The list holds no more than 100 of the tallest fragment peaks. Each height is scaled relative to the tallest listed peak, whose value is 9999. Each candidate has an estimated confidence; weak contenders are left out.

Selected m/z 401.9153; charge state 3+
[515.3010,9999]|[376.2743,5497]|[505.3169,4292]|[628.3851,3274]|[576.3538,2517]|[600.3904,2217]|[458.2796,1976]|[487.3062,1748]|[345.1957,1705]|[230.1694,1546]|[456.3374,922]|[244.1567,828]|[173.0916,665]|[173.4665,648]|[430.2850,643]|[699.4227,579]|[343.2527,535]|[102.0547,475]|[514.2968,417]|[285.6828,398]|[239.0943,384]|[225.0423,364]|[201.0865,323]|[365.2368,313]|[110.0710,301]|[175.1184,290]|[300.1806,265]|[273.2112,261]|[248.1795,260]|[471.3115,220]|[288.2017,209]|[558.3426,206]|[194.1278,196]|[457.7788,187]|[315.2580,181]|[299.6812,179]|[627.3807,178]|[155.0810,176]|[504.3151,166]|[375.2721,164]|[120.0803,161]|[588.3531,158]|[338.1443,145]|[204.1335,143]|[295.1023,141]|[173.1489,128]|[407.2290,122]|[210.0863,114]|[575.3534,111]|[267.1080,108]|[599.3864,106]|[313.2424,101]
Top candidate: [+229.1629]-DLGLAEK[+229.1629]
How sure: 0.98
Other candidates: -
Modified residues: a TMT 6/10/11-plex tag on the N-terminus and a TMT 6/10/11-plex tag on K7
Error: -3.0 ppm
Matched intensity: 81%
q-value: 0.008
From protein: Peptidase M1 leukotriene A4 hydrolase/aminopeptidase C-terminal domain-containing protein (CTHT_0062520, G0SE57)
Protein's organism: Chaetomium thermophilum
Explained peaks: 376.2743 y1 +K[+229.1629]; 505.3169 y2 +E; 576.3538 y3 +A; 345.1957 b1 +[+229.1629]-D; 458.2796 b2 +L; 515.3010 b3 +G; 628.3851 b4 +L; 699.4227 b5 +A; 244.1567 y2-H2O 2+; 558.3426 y3-H2O; 430.2850 a2; 487.3062 a3; 600.3904 a4; 173.0916 int. AE-CO; 201.0865 int. AE; 102.0547 immonium E; 230.1694 intact tag

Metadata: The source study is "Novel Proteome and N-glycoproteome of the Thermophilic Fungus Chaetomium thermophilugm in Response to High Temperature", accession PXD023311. Origin (species): Thermochaetoides thermophila. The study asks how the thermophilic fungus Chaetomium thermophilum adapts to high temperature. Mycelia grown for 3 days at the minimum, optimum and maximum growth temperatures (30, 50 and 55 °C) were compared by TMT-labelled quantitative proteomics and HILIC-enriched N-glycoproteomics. Sample details: strain: CGMCC 3.17990; material: mycelium; medium: CCM medium; time: 3 days growth; temperature: 30, 50 and 55 °C mixed in one TMT set; fraction: 14. The peptides result from digestion with trypsin. Data were collected with HCD fragmentation on Q Exactive Plus.